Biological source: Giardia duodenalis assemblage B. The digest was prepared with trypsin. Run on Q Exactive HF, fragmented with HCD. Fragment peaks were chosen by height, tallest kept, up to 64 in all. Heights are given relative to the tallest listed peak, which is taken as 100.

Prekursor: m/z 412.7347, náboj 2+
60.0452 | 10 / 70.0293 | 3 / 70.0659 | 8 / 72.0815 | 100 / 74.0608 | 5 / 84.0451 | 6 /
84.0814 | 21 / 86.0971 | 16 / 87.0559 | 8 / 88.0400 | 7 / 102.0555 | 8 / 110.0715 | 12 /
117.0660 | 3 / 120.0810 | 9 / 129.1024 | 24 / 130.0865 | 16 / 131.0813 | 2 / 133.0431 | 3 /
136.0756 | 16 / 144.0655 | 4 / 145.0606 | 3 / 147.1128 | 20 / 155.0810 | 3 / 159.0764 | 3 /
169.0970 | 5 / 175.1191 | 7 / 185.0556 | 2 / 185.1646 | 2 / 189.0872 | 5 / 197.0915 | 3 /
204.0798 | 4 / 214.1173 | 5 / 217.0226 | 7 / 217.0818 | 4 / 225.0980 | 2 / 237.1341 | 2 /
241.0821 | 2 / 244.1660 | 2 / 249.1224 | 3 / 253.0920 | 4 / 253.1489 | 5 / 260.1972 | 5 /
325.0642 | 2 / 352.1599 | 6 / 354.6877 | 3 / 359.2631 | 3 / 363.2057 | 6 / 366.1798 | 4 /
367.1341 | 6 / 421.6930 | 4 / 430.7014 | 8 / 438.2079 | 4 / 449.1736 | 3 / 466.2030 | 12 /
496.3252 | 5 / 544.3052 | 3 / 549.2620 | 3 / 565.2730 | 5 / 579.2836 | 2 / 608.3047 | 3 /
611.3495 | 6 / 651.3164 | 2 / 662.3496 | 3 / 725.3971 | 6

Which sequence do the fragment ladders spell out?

Precursor m/z = 412.7347, charge = 2+, neutral mass = 823.455 Da.

y series, reading in from the C-terminus, initial value water plus a proton (19.018):
y1 147.1128: +128.0950 = K
y2 260.1972: +113.0844 = L/I
y3 359.2631: +99.0659 = V
y4 496.3252: +137.0621 = H
y5 611.3495: +115.0243 = D
y6 725.3971: +114.0476 = N
Beyond the last y ion, up to the whole peptide (MH+): 99.07 = V

Here is the b series, read from the N-terminus and starting from a proton (1.007):
b2 214.1173: +213.1100 = a mass that would fit G + R, or N + V
b4 466.2030: +252.0857 = a mass that would fit D + H
b5 565.2730: +99.0700 = V
From the final b ion to the full peptide (MH+, water subtracted): 241.18 = a mass that would fit K + L/I

The sequence assigned to this spectrum is VNDHVIK, and its computed mass is 823.455 Da. The mass differences alone cannot distinguish L from I.

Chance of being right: 99%
Fragment annotation: Imm-V at 72.0815 | y(1)-H2O at 129.1024 | Imm-K-NH3 at 84.0814 | y(1) at 147.1128 | Imm-L/I at 86.0971 | y(1)-NH3 at 130.0865 | b(4) at 466.2030 | Imm-H at 110.0715 | Imm-N at 87.0559 | Imm-D at 88.0400 | y(6)++ at 363.2057 | y(6) at 725.3971 | internal-DHV at 352.1599 | internal-NDH at 367.1341 | y(5) at 611.3495 | y(2) at 260.1972 | b(5) at 565.2730 | b(2) at 214.1173 | y(4) at 496.3252 | a(4) at 438.2079 | internal-DH at 253.0920 | y(3) at 359.2631 | y(6)-NH3++ at 354.6877 | b(4)-NH3 at 449.1736 | b(2)-NH3 at 197.0915 | internal-HV at 237.1341 | internal-DH-CO at 225.0980